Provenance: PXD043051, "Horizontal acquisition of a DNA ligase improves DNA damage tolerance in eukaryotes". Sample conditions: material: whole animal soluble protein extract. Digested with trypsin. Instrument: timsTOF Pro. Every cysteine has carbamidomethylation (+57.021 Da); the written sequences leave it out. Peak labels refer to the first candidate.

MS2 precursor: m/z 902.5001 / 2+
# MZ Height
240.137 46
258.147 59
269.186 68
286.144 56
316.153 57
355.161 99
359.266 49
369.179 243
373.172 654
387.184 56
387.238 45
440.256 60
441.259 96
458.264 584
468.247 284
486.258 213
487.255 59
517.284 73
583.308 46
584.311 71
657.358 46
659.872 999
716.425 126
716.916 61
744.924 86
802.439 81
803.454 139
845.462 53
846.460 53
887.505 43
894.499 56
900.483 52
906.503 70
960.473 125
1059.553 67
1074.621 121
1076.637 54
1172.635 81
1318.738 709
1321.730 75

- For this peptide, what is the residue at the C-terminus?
  The residue is lysine (K).

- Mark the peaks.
  316.153 b3, 355.161 b4-H2O, 359.266 y3, 373.172 b4, 458.264 a5, 468.247 b5-H2O, 486.258 b5, 583.308 b6, 659.872 y12²⁺, 716.425 y6, 744.924 y14²⁺, 802.439 y15²⁺, 803.454 y7, 900.483 b9, 1074.621 y10, 1318.738 y12

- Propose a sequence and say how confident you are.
  #1 TVDGIPFGITSNKDVLK, secure

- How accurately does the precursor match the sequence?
  Theory gives m/z 902.4962; the error is then +4.3 ppm.

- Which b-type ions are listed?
  b3, b4, b5, b6 and b9.